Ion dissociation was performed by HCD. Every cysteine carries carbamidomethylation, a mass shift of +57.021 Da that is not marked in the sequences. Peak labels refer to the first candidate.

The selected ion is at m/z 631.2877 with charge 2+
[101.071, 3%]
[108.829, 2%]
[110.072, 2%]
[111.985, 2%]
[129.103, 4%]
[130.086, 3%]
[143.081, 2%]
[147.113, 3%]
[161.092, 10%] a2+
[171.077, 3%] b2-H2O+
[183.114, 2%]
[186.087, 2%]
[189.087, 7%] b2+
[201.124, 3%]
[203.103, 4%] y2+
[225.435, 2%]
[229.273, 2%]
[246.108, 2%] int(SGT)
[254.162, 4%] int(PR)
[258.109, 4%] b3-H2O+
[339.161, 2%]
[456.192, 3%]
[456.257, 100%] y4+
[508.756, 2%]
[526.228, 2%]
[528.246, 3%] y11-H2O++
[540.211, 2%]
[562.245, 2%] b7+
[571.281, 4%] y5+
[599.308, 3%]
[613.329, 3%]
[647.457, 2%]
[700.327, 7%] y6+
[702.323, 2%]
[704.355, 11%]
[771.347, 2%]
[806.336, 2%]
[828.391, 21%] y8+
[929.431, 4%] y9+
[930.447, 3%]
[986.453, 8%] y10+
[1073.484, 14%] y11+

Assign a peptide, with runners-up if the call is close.
TSSGTGAEDPRPS
Confidence in the match: very high, 99%

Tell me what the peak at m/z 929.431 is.
You are looking at y9+ at m/z 929.431, which corresponds to the last 9 residues (TGAEDPRPS), charge 1+.

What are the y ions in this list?
y2, y4, y5, y6, y8, y9, y10 and y11.

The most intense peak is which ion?
Assignment for m/z 456.257: y4+, i.e. the last 4 residues (PRPS), charge 1+.